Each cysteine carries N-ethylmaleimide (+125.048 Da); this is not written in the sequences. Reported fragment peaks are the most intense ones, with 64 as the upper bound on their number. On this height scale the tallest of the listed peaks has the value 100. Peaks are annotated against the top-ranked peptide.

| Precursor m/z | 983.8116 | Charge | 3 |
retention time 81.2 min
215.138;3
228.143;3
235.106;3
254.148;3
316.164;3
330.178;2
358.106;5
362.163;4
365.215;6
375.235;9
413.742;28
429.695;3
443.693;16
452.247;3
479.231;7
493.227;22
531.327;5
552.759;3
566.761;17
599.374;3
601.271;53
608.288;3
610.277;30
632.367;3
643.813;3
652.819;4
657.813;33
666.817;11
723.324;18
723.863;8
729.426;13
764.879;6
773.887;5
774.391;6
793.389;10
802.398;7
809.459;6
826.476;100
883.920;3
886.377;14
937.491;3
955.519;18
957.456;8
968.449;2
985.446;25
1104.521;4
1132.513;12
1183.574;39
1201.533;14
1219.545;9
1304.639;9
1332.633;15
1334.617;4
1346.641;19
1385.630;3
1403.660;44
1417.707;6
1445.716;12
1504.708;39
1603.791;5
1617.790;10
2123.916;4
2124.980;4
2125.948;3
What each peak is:
y3 +SLR	375.235
y5 +GV	531.327
y6 +T	632.367
y7 +P	729.426
y7²⁺	365.215
y8 +P	826.476
y8²⁺	413.742
y9 +E	955.519
y10 +C	1183.574
y11 +Y	1346.641
y12 +G	1403.660
y13 +T	1504.708
y14 +L	1617.790
b2 +AR	228.143
b6	608.288
b7²⁺ +D	362.163
b8 +Y	886.377
b8²⁺	443.693
b9 +V	985.446
b9²⁺	493.227
b10 +F	1132.513
b10²⁺	566.761
b11 +S	1219.545
b11²⁺	610.277
b12 +L	1332.633
b12²⁺	666.817
b13 +L	1445.716
b14²⁺ +T	773.887
b15 +G	1603.791
b15²⁺	802.398
b16²⁺ +Y	883.920
b11-H2O	1201.533
b11-H2O²⁺	601.271
b12-H2O²⁺	657.813
b14-H2O²⁺	764.879
b15-H2O²⁺	793.389
a9	957.456
a10	1104.521
a12	1304.639
LT internal	215.138
FS internal	235.106
CE internal	358.106
PPTGV internal	452.247
b14²⁺ 13C	774.391
Possible sequences:
- ARHGGEDYVFSLLTGYCEPPTGVSLR - 0.99
Molecular formula: C131H197N35O41S
Calculated mass: 2948.4127 Da
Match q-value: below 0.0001
Protein match: Cytochrome c-1 (Cyc1, D3ZFQ8)
Protein's organism: Rattus norvegicus
Precursor neutral mass: 2948.413 Da

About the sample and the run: In terms of species, the sample is from Rattus norvegicus. Study of how hyperglycemia affects heart sensitivity to ischemia-reperfusion. Isolated rat hearts were perfused ex vivo with normoglycemic or hyperglycemic Krebs-Henseleit buffer and submitted to ischemia-reperfusion, and cardiac mitochondria were analysed by label-free shotgun proteomics. Experimental condition: material: cardiac mitochondria; treatment: ex vivo ischemia-reperfusion; medium: hyperglycemic Krebs-Henseleit buffer. Protein cleavage by trypsin. The instrument in this experiment was Q Exactive HF.